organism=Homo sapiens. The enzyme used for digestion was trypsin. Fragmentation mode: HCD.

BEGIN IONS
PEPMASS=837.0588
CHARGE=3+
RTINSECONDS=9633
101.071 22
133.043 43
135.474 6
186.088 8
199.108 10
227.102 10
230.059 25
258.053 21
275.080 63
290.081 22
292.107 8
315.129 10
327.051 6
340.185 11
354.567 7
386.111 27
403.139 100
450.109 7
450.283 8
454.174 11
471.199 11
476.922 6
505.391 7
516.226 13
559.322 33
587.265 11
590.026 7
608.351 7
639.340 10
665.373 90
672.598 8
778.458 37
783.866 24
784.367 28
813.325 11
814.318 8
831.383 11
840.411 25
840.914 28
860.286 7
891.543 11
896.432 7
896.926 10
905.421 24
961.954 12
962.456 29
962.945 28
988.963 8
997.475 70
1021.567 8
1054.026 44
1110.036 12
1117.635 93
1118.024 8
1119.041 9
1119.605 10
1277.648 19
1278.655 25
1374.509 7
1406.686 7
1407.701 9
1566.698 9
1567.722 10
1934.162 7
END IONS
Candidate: C[Carbamidomethyl]NQIANELC[Carbamidomethyl]EC[Carbamidomethyl]PELLGSAFRK, confident, 99%
Mods: carbamidomethylation on C1, carbamidomethylation on C9 and carbamidomethylation on C11; Error: -0.5 ppm; Protein match: Glutamate--cysteine ligase catalytic subunit (GCLC, P48506); Protein positions: 605-625
What each peak is: 101.07 is immonium Q, 133.04 is a1, 186.09 is AN internal, 199.11 is PE-CO internal, 227.10 is PE internal, 258.05 is b2-NH3, 275.08 is b2, 290.08 is C[Carbamidomethyl]E internal, 315.13 is ANE internal, 340.19 is PEL internal, 386.11 is b3-NH3, 403.14 is b3, 450.11 is C[Carbamidomethyl]EC[Carbamidomethyl] internal, 450.28 is y3, 516.23 is b4, 559.32 is y10 2+, 587.27 is b5, 608.35 is y5, 639.34 is y11 2+, 665.37 is y6, 778.46 is y7, 783.87 is y13 2+, 784.37 is y13 2+ 13C, 813.33 is b7-NH3, 831.38 is parent-NH3 3+, 840.41 is y14 2+, 840.91 is y14 2+ 13C, 891.54 is y8, 896.43 is y15-NH3 2+, 896.93 is y15-NH3 2+ 13C, 961.95 is y16 2+, 988.96 is y17-NH3 2+, 997.48 is y17 2+, 1054.03 is y18 2+, 1117.64 is y10, 1277.65 is y11, 1278.66 is y11 13C, 1374.51 is b11-H2O, 1406.69 is y12, 1407.70 is y12 13C